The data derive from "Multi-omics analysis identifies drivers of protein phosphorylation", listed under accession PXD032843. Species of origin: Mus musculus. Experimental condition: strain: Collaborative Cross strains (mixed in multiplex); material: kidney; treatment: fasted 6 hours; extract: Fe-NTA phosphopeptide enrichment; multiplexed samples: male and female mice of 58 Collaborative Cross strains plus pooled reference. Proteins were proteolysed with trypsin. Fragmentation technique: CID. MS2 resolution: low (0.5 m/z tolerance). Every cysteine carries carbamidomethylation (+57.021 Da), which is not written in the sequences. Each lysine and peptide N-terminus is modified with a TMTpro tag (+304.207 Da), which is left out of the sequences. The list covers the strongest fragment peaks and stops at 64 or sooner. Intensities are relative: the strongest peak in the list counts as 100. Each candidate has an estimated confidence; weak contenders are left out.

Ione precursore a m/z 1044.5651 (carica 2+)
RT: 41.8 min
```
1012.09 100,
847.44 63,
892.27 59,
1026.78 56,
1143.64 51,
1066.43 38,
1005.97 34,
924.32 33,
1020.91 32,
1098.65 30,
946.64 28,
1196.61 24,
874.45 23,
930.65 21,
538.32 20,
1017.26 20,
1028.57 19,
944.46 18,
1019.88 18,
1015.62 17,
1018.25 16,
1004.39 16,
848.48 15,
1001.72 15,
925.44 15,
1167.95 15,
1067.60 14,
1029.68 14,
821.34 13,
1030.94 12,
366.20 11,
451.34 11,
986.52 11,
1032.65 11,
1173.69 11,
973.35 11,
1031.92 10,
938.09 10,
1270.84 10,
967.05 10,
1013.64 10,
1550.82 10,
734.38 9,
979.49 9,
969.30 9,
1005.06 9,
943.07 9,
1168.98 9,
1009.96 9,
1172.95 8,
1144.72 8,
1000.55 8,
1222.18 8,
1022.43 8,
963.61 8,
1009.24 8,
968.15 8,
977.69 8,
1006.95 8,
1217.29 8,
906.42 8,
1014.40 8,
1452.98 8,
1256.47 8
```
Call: EQTASAPAT[+79.9663]PLVSK - very strong, 99%
PTMs: phosphorylation on T9; Elemental formula: C76[13C]14H153N18[15N]4O31P; Mass error: -0.2 ppm; Matched intensity: 35%; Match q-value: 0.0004; Source protein: Cordon-bleu protein-like 1 (Cobll1, Q3UMF0)
Peak assignments: y1 451.34; y2 538.32; y5 847.44; y6 1028.57; y8 1196.61; b4 734.38; b5 821.34; b6 892.27; b12 1550.82; y6-H3PO4 930.65; y7-H3PO4 1001.72; y8-H3PO4 1098.65; b6-H2O 874.45; b9-H3PO4 1143.64; y5+i 848.48; y6+i 1029.68; b9-H3PO4+i 1144.72